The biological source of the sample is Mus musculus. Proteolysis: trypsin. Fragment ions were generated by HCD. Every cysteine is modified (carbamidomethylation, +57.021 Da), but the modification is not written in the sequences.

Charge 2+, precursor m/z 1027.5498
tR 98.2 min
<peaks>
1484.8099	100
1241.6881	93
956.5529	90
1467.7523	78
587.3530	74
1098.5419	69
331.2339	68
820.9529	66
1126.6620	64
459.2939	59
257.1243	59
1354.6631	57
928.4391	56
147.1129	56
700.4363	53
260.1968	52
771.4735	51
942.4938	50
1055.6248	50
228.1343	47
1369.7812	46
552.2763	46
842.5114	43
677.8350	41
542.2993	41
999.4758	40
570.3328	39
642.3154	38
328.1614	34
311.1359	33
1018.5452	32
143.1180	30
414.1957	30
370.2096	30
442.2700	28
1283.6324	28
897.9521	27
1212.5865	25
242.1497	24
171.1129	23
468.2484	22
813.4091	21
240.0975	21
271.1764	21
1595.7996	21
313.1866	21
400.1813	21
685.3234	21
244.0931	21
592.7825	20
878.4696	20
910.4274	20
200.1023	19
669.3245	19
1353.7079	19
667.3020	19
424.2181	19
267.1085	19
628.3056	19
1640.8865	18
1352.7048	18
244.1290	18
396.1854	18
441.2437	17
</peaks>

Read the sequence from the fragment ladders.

Precursor record: m/z 1027.5498 | charge 2+ | neutral mass 2053.085 Da.

For the y series, read from the C-terminus and start from water plus a proton (19.018):
y1 147.1129: +128.0951 = K
y2 260.1968: +113.0839 = L/I
y3 331.2339: +71.0371 = A
y4 459.2939: +128.0600 = Q
y5 587.3530: +128.0591 = Q
y6 700.4363: +113.0833 = L/I
y7 771.4735: +71.0372 = A
y8 842.5114: +71.0379 = A
y9 956.5529: +114.0415 = N
y10 1055.6248: +99.0719 = V
y11 1126.6620: +71.0372 = A
y12 1241.6881: +115.0261 = D
y13 1369.7812: +128.0931 = K
y14 1484.8099: +115.0287 = D
y16 1640.8865: +156.0766 = tentatively G + V, order unknown
From: last y ion; to: whole peptide (MH+); difference: 413.21 = an unassigned stretch

b ions: N-terminus first, starting mass one proton (1.007):
b2 171.1129: +170.1056 = tentatively A + V, or G + L/I, order unknown
b3 228.1343: +57.0214 = G
b ion 414.1957: +186.0614 = tentatively W, or A + D, or E + G, order unknown
b ion 813.4091: +399.2134 = an unassigned stretch
b ion 928.4391: +115.0300 = D
b ion 999.4758: +71.0367 = A
b ion 1098.5419: +99.0661 = V
b ion 1212.5865: +114.0446 = N
b ion 1283.6324: +71.0459 = A
b ion 1354.6631: +71.0307 = A
b ion 1467.7523: +113.0892 = L/I
b ion 1595.7996: +128.0473 = Q

Partial sequence: <170.1056>G<186.0614><156.0766>DKDAVNAALQQALK. Each L may be isoleucine.

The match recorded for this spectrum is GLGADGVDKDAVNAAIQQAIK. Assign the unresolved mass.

GL accounts for the 170.1056 gap (calc. 170.106).
AD accounts for the 186.0614 gap (calc. 186.064).
GV accounts for the 156.0766 gap (calc. 156.090).
The whole peptide comes to 2053.080 Da, against 2053.085 measured.

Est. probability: 99%
Fragment annotation: a2 143.1180 | y1 147.1129 | b2 171.1129 | int(QA) 200.1023 | b3 228.1343 | int(IQ) 242.1497 | int(GAD) 244.0931 | int(DK) 244.1290 | int(QQ) 257.1243 | y2 260.1968 | int(AIQ) 313.1866 | int(QQA) 328.1614 | y3 331.2339 | int(IQQ) 370.2096 | b5-18 396.1854 | int(DAVN) 400.1813 | b5 414.1957 | int(AIQQ) 441.2437 | y4-17 442.2700 | y4 459.2939 | b7-18 552.2763 | y5 587.3530 | b14^2+ 642.3154 | b8-18 667.3020 | b15-17^2+ 669.3245 | b15^2+ 677.8350 | y6 700.4363 | y7 771.4735 | b9 813.4091 | y16^2+ 820.9529 | y8 842.5114 | y17^2+ 878.4696 | b19^2+ 897.9521 | b10-18 910.4274 | b10 928.4391 | y19^2+ 942.4938 | y9 956.5529 | b11 999.4758 | prec-18^2+ 1018.5452 | y10 1055.6248 | b12 1098.5419 | y11 1126.6620 | b13 1212.5865 | y12 1241.6881 | b14 1283.6324 | b15 1354.6631 | y13 1369.7812 | b16 1467.7523 | y14 1484.8099 | b17 1595.7996 | y16 1640.8865